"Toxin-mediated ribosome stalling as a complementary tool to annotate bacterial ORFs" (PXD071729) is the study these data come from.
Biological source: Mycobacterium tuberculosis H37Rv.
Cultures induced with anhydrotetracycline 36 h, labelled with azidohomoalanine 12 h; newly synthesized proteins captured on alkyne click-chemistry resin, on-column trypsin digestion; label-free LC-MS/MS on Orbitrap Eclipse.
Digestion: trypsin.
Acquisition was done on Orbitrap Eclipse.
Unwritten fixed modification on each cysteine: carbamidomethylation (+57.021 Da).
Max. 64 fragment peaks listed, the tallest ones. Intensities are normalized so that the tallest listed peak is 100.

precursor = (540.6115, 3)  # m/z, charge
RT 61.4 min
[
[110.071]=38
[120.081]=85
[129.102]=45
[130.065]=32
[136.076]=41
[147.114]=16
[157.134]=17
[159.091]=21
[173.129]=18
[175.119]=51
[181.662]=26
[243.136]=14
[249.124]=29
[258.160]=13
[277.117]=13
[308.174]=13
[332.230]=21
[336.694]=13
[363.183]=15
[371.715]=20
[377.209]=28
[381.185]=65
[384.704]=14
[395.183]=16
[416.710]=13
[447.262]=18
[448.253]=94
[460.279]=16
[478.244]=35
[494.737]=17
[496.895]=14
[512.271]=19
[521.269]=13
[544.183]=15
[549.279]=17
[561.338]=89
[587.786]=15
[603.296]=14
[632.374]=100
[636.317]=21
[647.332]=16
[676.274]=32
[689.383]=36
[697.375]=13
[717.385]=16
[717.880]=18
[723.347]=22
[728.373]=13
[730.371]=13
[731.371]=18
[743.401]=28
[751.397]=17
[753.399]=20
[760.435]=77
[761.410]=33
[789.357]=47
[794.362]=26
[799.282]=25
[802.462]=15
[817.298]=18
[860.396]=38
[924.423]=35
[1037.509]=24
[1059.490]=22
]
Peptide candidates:
- ADGREM[Oxidation]LAQAIATTR - very high
Formula: C65H114N22O24S
Matched intensity: 38%
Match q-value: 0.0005
Precursor neutral mass: 1618.813 Da
Fragment ions:
175.119	y1
448.253	y4
561.338	y5
632.374	y6
760.435	y7
717.385	y13++
676.274	b6
789.357	b7
395.183	b7++
860.396	b8
494.737	b9++
1059.490	b10
258.160	y2-H2O
308.174	y6-NH3++
743.401	y7-NH3
371.715	y7-H2O++
717.880	y13++ M+1